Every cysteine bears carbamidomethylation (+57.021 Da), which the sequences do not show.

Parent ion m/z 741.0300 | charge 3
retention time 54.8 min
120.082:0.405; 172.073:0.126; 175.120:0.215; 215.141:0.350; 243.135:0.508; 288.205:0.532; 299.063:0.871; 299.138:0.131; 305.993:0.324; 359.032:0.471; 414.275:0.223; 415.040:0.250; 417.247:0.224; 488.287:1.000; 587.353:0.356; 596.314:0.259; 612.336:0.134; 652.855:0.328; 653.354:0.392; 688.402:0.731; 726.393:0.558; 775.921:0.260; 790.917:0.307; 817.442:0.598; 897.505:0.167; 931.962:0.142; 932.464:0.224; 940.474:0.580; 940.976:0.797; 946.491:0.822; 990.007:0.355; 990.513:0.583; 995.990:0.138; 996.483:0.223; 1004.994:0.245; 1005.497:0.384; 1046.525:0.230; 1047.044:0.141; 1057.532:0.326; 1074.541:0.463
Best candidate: IEDGN(deam)NFGVSIQEETVAELR [possible]; IEDGNN(deam)FGVSIQEETVAELR [possible]
The peaks do not settle the modification site.
From protein: Proteasome activator complex subunit 3 (PSME3, P61289); Protein positions: 147-166; Species: Homo sapiens
Ion assignments for the first candidate:
  120.082 imm F
  175.120 y1
  215.141 a2
  243.135 b2
  288.205 y2
  417.247 y3
  488.287 y4
  587.353 y5
  688.402 y6
  817.442 y7
  932.464 y17²⁺
  946.491 y8
  1074.541 y9

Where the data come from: Organism(s): Homo sapiens. Cleavage enzyme: trypsin. Spectra were acquired by HCD fragmentation.